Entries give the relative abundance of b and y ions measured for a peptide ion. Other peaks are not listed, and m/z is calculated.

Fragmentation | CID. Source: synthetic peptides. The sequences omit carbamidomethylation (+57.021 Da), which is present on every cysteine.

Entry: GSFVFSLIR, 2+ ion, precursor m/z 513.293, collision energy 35
(175.1190 0.06) [y1] | (288.2030 0.19) [y2] | (292.1292 0.11) [b3] | (391.1976 0.46) [b4] | (401.2871 0.12) [y3]
(441.2658 0.28) [y7++] | (484.7818 0.03) [y8++] | (488.3191 0.36) [y4] | (538.2660 0.19) [b5] | (625.2980 0.09) [b6]
(635.3875 1.00) [y5] | (734.4559 0.29) [y6] | (738.3821 0.12) [b7] | (851.4662 0.12) [b8] | (881.5244 0.05) [y7]

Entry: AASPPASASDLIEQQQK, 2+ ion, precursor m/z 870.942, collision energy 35
(495.2562 0.01) [b6] | (531.2885 0.03) [y4] | (582.2882 0.02) [b7] | (653.3253 0.02) [b8] | (660.3311 0.08) [y5]
(740.3574 0.01) [b9] | (756.3887 1.00) [y14++] | (773.4152 0.03) [y6] | (799.9047 0.26) [y15++] | (886.4993 0.02) [y7]
(968.4683 0.02) [b11] | (1001.5262 0.02) [y8] | (1081.5524 0.04) [b12] | (1088.5582 0.05) [y9] | (1159.5953 0.04) [y10]
(1210.5950 0.02) [b13] | (1246.6273 0.04) [y11] | (1338.6536 0.01) [b14] | (1414.7173 0.03) [y13]

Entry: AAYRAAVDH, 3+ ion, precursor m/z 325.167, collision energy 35
(143.0815 0.07) [b2] | (302.6637 0.03) [b6++] | (334.6774 0.01) [y6++] | (370.1721 0.02) [y3] | (416.2090 1.00) [y7++]
(451.7276 0.15) [y8++]

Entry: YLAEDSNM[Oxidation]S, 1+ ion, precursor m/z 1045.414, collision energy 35
(348.1918 0.03) [b3] | (367.1282 0.12) [y3] | (454.1602 0.12) [y4] | (477.2344 0.06) [b4] | (569.1872 0.29) [y5]
(592.2613 0.30) [b5] | (679.2933 0.20) [b6] | (698.2297 0.28) [y6] | (769.2668 0.76) [y7] | (793.3363 0.34) [b7]
(882.3510 0.05) [y8] | (940.3717 1.00) [b8]

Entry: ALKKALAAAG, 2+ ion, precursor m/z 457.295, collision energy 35
(147.0764 0.18) [y2] | (185.1284 0.45) [b2] | (218.1135 0.09) [y3] | (256.6814 0.06) [b5++] | (289.1506 0.08) [y4]
(313.2234 0.12) [b3] | (348.7420 0.32) [b7++] | (365.2345 0.51) [y8++] | (384.2605 0.58) [b8++] | (402.2347 0.08) [y5]
(419.7791 1.00) [b9++] | (421.7766 0.22) [y9++] | (441.3184 0.09) [b4] | (473.2718 0.01) [y6] | (512.3555 0.26) [b5]
(601.3668 0.33) [y7] | (625.4396 0.40) [b6] | (696.4767 0.64) [b7] | (729.4617 0.47) [y8] | (767.5138 0.49) [b8]

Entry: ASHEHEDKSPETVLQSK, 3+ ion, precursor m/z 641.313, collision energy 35
(234.1448 0.06) [y2] | (296.1353 0.13) [b3] | (362.2034 0.05) [y3] | (403.6568 0.04) [b7++] | (425.1779 0.13) [b4]
(451.2531 1.00) [y8++] | (467.7043 0.61) [b8++] | (475.2875 0.22) [y4] | (494.7691 0.29) [y9++] | (511.2203 0.63) [b9++]
(558.8166 0.17) [y10++] | (559.7467 0.07) [b10++] | (562.2368 0.10) [b5] | (574.3559 0.12) [y5] | (616.3301 0.23) [y11++]
(624.2680 0.23) [b11++] | (674.7918 0.05) [b12++] | (675.4036 0.51) [y6] | (680.8514 0.07) [y12++] | (691.2794 0.20) [b6]
(724.3260 0.11) [b13++] | (749.3808 0.41) [y13++] | (780.8681 0.07) [b14++] | (804.4462 0.22) [y7] | (806.3064 0.33) [b7]
(813.9021 0.26) [y14++] | (844.8973 0.15) [b15++] | (882.4316 0.08) [y15++] | (888.4134 0.08) [b16++] | (901.4989 0.82) [y8]
(934.4013 0.38) [b8] | (988.5309 0.31) [y9] | (1021.4333 0.15) [b9] | (1116.6259 0.02) [y10] | (1231.6528 0.02) [y11]

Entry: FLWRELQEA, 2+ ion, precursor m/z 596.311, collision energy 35
(219.0975 0.06) [y2] | (261.1598 0.10) [b2] | (347.1561 0.10) [y3] | (447.2391 0.03) [b3] | (460.2402 0.02) [y4]
(466.2352 0.04) [y7++] | (487.2664 0.15) [b7++] | (522.7773 0.02) [y8++] | (551.7877 1.00) [b8++] | (603.3401 0.05) [b4]
(732.3828 0.05) [b5] | (745.3839 0.08) [y6] | (845.4669 0.34) [b6] | (931.4632 0.30) [y7] | (973.5254 0.50) [b7]

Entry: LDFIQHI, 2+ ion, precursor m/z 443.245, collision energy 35
(132.1019 0.01) [y1] | (229.1183 0.48) [b2] | (269.1608 0.09) [y2] | (329.1896 0.18) [y5++] | (376.1867 0.18) [b3]
(377.6978 0.10) [b6++] | (386.7030 0.05) [y6++] | (397.2194 0.28) [y3] | (489.2708 0.09) [b4] | (510.3035 0.27) [y4]
(617.3293 0.04) [b5] | (657.3719 1.00) [y5] | (754.3882 0.07) [b6] | (772.3988 0.15) [y6]

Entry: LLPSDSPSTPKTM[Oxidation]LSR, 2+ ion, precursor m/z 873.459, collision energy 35
(567.3028 0.01) [y10++] | (610.8188 0.12) [y11++] | (613.3192 0.02) [b6] | (623.3181 0.02) [y5] | (668.3323 0.02) [y12++]
(742.8869 0.04) [b14++] | (751.4131 0.08) [y6] | (760.3747 1.00) [y14++] | (816.9167 0.04) [y15++] | (848.4658 0.09) [y7]
(898.4517 0.01) [b9] | (949.5135 0.02) [y8] | (1036.5455 0.01) [y9] | (1133.5983 0.11) [y10] | (1220.6304 0.06) [y11]
(1519.7421 0.04) [y14]

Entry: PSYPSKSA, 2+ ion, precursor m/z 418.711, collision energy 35
(177.0870 0.15) [y2] | (185.0921 0.36) [b2] | (305.1819 0.03) [y3] | (326.6687 0.12) [y6++] | (330.6712 0.46) [b6++]
(348.1554 0.30) [b3] | (374.1872 0.44) [b7++] | (392.2140 0.06) [y4] | (445.2082 0.03) [b4] | (489.2667 1.00) [y5]
(532.2402 0.07) [b5] | (652.3301 0.78) [y6] | (660.3351 0.30) [b6] | (739.3621 0.26) [y7]

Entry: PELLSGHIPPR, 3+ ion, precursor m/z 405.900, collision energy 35
(175.1190 0.08) [y1] | (185.1159 0.04) [y3++] | (227.1026 0.16) [b2] | (241.6579 0.02) [y4++] | (272.1717 0.04) [y2]
(310.1874 0.04) [y5++] | (338.6981 0.03) [y6++] | (340.1867 0.05) [b3] | (367.6952 0.98) [b7++] | (369.2245 1.00) [y3]
(382.2141 0.10) [y7++] | (424.2372 0.26) [b8++] | (438.7561 0.11) [y8++] | (472.7636 0.01) [b9++] | (482.3085 0.20) [y4]
(495.2982 0.62) [y9++] | (559.8195 0.26) [y10++] | (597.3243 0.03) [b6] | (734.3832 0.21) [b7] | (763.4210 0.01) [y7]

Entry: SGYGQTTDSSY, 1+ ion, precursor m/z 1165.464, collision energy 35
(356.1452 0.01) [y3] | (365.1456 0.02) [b4] | (471.1722 0.03) [y4] | (493.2041 0.17) [b5] | (572.2198 0.14) [y5]
(594.2518 0.20) [b6] | (673.2675 0.36) [y6] | (695.2995 0.16) [b7] | (801.3261 0.10) [y7] | (810.3264 1.00) [b8]
(858.3476 0.32) [y8] | (897.3585 0.53) [b9] | (984.3905 0.66) [b10] | (1021.4109 0.40) [y9] | (1078.4324 0.04) [y10]

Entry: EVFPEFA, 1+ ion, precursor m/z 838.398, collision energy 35
(376.1867 0.03) [b3] | (463.2187 1.00) [y4] | (602.2820 0.08) [b5] | (610.2871 0.33) [y5] | (749.3505 0.53) [b6]